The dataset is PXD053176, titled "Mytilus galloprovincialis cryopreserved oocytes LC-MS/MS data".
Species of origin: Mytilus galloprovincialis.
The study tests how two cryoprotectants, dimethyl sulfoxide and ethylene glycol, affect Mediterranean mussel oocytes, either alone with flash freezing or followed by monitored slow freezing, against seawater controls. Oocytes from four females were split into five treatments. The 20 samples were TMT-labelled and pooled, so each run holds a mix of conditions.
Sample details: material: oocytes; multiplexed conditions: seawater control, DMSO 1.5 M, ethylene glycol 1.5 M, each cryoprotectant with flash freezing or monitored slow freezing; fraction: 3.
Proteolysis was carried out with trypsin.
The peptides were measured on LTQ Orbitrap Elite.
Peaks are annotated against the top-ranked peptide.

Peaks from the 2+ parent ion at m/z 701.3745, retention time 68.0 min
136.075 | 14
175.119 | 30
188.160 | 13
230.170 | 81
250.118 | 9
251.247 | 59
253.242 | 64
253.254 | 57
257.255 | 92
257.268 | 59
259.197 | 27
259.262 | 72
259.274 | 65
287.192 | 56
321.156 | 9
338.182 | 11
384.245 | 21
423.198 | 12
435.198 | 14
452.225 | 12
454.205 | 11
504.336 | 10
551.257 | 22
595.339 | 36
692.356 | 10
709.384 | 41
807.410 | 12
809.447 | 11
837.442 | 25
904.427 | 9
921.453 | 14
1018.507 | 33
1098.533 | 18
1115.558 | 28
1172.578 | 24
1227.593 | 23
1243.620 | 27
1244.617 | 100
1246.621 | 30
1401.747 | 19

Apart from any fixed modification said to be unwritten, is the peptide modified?
Yes, as follows: a TMT 6/10/11-plex tag on the N-terminus.

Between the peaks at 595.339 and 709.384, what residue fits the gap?
Difference 114.045, in line with asparagine (N) (residue mass 114.043).

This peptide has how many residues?
It contains 10 residues.

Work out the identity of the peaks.
y1 +R	175.119
y2 +Y	338.182
y3 +N	452.225
y6 +NQI	807.410
y7 +N	921.453
y8 +P	1018.507
y9 +P	1115.558
b1 +(+229.16)-G	287.192
b2 +P	384.245
b4 +PN	595.339
b5 +N	709.384
b6 +Q	837.442
y2-NH3	321.156
y3-NH3	435.198
y7-NH3	904.427
y9-NH3	1098.533
a1	259.197
a6	809.447
p	1401.747
internal PPNN	423.198
internal PNNQ	454.205
internal PPNNQ	551.257
imm Y	136.075
cleaved tag	230.170

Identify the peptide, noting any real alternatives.
- (+229.16)-GPPNNQINYR (confidence 99%)

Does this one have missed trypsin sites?
None present.

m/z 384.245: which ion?
The ion b2 gives the peak at m/z 384.245; it corresponds to the first 2 residues (GP), charge 1+.

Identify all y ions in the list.
y1, y2, y3, y6, y7, y8 and y9.

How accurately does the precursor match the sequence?
With a calculated m/z of 701.3755, the error comes to -1.4 ppm.